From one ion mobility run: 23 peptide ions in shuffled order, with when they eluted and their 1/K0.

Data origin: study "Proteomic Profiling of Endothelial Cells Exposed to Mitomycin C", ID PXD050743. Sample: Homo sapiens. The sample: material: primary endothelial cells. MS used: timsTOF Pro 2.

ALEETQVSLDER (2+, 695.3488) RT 20.9 min; 1/K0 = 0.963
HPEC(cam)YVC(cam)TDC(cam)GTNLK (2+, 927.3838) RT 14.3 min; 1/K0 = 1.093
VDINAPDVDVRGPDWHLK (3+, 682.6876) RT 37.5 min; 1/K0 = 0.893
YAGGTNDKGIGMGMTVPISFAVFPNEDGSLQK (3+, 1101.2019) RT 58.5 min; 1/K0 = 1.084
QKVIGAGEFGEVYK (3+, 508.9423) RT 25.3 min; 1/K0 = 0.818
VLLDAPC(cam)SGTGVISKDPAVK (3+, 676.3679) RT 30.7 min; 1/K0 = 0.973
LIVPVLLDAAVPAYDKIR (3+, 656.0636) RT 59.6 min; 1/K0 = 0.966
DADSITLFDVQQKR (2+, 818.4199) RT 35.0 min; 1/K0 = 1.116
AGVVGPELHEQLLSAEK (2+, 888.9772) RT 31.0 min; 1/K0 = 1.127
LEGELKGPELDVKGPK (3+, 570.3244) RT 23.1 min; 1/K0 = 0.863
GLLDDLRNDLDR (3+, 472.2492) RT 49.5 min; 1/K0 = 0.770
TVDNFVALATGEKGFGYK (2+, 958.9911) RT 44.8 min; 1/K0 = 1.194
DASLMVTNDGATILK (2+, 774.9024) RT 39.6 min; 1/K0 = 1.025
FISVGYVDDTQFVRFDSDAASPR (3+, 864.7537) RT 50.2 min; 1/K0 = 1.107
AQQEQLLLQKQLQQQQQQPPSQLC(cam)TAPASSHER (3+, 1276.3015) RT 33.3 min; 1/K0 = 1.135
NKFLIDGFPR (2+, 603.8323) RT 35.6 min; 1/K0 = 0.913
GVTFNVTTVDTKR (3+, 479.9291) RT 23.7 min; 1/K0 = 0.783
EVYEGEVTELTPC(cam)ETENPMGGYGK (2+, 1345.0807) RT 38.3 min; 1/K0 = 1.276
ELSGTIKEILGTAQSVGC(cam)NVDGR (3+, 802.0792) RT 54.1 min; 1/K0 = 1.026
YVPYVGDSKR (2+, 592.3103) RT 13.5 min; 1/K0 = 0.921
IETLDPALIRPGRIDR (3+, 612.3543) RT 33.8 min; 1/K0 = 0.811
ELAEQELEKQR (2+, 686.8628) RT 12.4 min; 1/K0 = 0.975
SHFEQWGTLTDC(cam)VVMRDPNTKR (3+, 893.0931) RT 33.6 min; 1/K0 = 1.048